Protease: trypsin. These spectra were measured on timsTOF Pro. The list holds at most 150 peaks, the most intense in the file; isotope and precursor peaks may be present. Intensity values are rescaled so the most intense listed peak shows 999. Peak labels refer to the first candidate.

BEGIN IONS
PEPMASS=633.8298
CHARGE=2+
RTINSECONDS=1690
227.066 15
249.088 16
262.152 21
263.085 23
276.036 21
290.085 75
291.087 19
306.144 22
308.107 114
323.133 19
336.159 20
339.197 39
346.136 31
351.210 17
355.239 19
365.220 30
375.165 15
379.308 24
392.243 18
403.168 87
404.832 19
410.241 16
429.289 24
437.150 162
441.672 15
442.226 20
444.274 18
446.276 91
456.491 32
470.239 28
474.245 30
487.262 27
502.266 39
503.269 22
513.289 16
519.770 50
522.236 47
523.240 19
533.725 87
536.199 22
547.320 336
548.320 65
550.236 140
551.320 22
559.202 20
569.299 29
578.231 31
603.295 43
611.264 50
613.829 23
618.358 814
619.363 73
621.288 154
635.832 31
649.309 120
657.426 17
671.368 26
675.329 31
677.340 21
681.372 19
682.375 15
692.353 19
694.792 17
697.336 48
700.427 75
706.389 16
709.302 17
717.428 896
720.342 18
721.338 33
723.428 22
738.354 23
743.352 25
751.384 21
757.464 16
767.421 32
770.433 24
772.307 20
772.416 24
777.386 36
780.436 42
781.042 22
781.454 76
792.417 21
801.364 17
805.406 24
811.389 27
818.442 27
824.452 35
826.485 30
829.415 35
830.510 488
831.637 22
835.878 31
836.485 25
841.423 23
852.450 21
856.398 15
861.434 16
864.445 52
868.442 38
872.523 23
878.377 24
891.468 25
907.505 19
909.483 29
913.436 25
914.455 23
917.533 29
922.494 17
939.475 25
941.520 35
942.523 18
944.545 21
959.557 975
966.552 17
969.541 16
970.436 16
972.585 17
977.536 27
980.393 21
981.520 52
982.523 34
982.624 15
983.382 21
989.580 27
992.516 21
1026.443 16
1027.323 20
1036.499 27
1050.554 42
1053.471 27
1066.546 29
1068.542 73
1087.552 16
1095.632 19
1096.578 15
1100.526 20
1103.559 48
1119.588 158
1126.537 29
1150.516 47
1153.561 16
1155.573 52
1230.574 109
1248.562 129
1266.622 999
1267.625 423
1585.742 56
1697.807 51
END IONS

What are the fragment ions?
262.152: y2 | 446.276: y4 | 547.320: y5 | 618.358: y6 | 717.428: y7 | 830.510: y8 | 959.557: y9 | 1119.588: y10 | 308.107: b2 | 437.150: b3 | 550.236: b4 | 649.309: b5 | 720.342: b6 | 522.236: a4 | 403.168: int. C(+57.02)EL | 523.240: a4 13C | 548.320: y5 13C | 619.363: y6 13C

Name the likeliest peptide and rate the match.
1) FC(+57.02)ELVATAISR	very high

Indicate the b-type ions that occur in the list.
b2, b3, b4, b5 and b6.

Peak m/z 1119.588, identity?
At m/z 1119.588: y10, corresponding to the last 10 residues (CELVATAISR), charge 1+.

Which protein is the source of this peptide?
Anoctamin-10 (AM587_10014325, A0A0W8C9W4), residues 148 to 158; the same sequence is also encoded elsewhere (other genes: 4).

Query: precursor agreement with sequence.
m/z (calc) = 633.8292; error = +1.0 ppm.